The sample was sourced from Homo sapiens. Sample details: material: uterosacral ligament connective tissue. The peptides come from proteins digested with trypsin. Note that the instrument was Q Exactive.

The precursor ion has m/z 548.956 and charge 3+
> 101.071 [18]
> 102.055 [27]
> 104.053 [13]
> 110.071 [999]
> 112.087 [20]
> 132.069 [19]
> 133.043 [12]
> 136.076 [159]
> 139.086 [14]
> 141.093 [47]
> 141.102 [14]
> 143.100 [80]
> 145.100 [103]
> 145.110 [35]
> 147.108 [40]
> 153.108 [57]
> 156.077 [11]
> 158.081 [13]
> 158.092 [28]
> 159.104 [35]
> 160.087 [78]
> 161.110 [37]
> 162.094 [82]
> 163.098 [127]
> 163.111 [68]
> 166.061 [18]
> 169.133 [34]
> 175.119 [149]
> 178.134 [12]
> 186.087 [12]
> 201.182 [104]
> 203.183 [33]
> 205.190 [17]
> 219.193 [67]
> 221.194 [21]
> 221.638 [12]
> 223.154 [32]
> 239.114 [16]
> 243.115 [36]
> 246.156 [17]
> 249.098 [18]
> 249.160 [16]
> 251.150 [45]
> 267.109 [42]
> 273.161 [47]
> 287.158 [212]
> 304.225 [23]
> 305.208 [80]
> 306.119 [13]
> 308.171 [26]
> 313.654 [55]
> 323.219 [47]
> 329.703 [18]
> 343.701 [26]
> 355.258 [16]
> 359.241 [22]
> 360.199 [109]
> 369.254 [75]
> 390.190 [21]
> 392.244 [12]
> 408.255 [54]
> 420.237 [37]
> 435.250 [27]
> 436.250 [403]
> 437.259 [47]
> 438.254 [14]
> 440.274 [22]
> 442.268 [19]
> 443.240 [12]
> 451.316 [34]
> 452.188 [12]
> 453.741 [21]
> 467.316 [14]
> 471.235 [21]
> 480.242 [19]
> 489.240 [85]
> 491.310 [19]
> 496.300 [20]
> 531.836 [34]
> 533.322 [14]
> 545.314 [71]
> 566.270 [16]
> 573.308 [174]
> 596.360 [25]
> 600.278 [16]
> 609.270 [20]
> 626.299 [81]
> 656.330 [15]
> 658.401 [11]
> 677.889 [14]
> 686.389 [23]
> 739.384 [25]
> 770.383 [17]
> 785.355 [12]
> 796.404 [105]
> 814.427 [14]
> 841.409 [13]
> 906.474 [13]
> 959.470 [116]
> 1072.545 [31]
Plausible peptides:
  [+304.2054]-MHLYGLHEGQR - 0.99
Molecular formula: C65[13C]7H113N22[15N]O19S
Calculated mass: 1643.8509 Da
Intensity explained: 62%
Backbone bonds with an ion: 9 of 10
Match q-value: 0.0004
Protein match: Tenascin-X (TNXB, P22105)
Precursor neutral mass: 1643.846 Da
Stretches of unproven order: G9-Q10
Marked peaks: 101.071 imm. Q; 102.055 imm. E; 104.053 imm. M; 110.071 imm. H; 112.087 imm. R-NH3; 136.076 imm. Y; 158.092 y(1)-NH3; 175.119 y(1); 186.087 int. GQ; 223.154 int. HL-CO; 239.114 int. HE-CO; 249.098 int. HE-H2O; 251.150 int. HL; 267.109 int. HE; 287.158 b(2)++; 308.171 int. GLH; 313.654 y(5)++; 343.701 b(3)++; 360.199 y(3); 390.190 y(7)-NH3++; 408.255 a(1); 436.250 b(1); 452.188 int. HEGQ; 453.741 b(5)++; 471.235 y(4)-H2O; 480.242 y(8)++; 489.240 y(4); 545.314 a(2); 573.308 b(2); 609.270 y(5)-NH3; 626.299 y(5); 658.401 a(3); 686.389 b(3); 739.384 y(6); 796.404 y(7); 906.474 b(5); 959.470 y(8); 1072.545 y(9)